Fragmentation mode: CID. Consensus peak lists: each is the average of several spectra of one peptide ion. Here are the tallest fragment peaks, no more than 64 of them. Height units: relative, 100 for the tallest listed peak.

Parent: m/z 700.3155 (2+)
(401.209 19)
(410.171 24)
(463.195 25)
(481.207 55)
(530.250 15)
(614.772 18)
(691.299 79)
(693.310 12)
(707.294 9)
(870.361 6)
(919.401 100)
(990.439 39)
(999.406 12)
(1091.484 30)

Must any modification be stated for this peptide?
The answer is no.

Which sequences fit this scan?
GGGHTAPEYEPER
Est. probability: 99%

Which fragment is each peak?
- y(7), 919.401
- parent-H2O(2+), 691.299
- b(6), 481.207
- y(8), 990.439
- y(9), 1091.484
- b(6)-H2O, 463.195
- b(5), 410.171
- y(3), 401.209
- y(10)(2+), 614.772
- y(4), 530.250
- y(5), 693.310
- b(10), 999.406
- b(8), 707.294
- b(9), 870.361

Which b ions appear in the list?
b5, b6, b8, b9 and b10.

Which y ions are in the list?
y3, y4, y5, y7, y8, y9 and y10.

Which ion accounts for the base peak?
m/z 919.401, ion y(7), the last 7 residues (PEYEPER), charge 1+.